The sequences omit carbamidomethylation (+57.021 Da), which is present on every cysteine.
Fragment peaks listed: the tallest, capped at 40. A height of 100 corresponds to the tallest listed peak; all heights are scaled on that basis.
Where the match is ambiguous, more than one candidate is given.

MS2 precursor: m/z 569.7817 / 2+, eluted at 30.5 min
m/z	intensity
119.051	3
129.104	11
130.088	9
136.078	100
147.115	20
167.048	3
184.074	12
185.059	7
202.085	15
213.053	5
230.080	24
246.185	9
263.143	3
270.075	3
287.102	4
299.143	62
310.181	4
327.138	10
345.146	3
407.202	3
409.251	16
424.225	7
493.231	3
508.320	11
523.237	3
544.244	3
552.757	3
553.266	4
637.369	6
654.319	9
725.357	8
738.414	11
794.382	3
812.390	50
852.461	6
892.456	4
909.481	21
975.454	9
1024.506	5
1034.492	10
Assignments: 147.115 y1 +K, 246.185 y2 +V, 409.251 y3 +Y, 508.320 y4 +V, 637.369 y5 +E, 738.414 y6 +T, 852.461 y7 +N, 909.481 y8 +G, 1024.506 y9 +D, 230.080 b2 +ND, 287.102 b3 +G, 129.104 y1-H2O, 130.088 y1-NH3, 310.181 y5-H2O 2+, 892.456 y8-NH3, 213.053 b2-NH3, 270.075 b3-NH3, 202.085 a2, 263.143 internal VY, 345.146 internal NTE, 136.078 imm. Y
Best candidate: NDGNTEVYVK 99%
Modifications: none; Molecular formula: C48H75N13O19; Theoretical neutral mass: 1137.5302 Da; Precursor error: +16.3 ppm; Share of listed intensity explained: 58%; Bonds covered: 9 of 9; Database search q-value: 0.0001; Protein match: FAD-dependent oxidoreductase (RAK27_10280, A0AAW9K4C9); Protein positions: 371-380; Taxon: Carnobacterium maltaromaticum; Residues the ladder does not order: none
Probably co-isolated: YYSATENYK [z=2] - 327.138 b2, 424.225 y3, 553.266 y4, 654.319 y5, 725.357 y6, 812.390 y7, 975.454 y8

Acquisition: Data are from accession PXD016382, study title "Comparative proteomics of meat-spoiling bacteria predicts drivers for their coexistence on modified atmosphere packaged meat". Sample details: material: bacterial cells; medium: meat simulation medium; time: exponential growth phase. Digestion of the proteins employed trypsin. The instrument was Q Exactive HF-X, and the fragmentation method was HCD.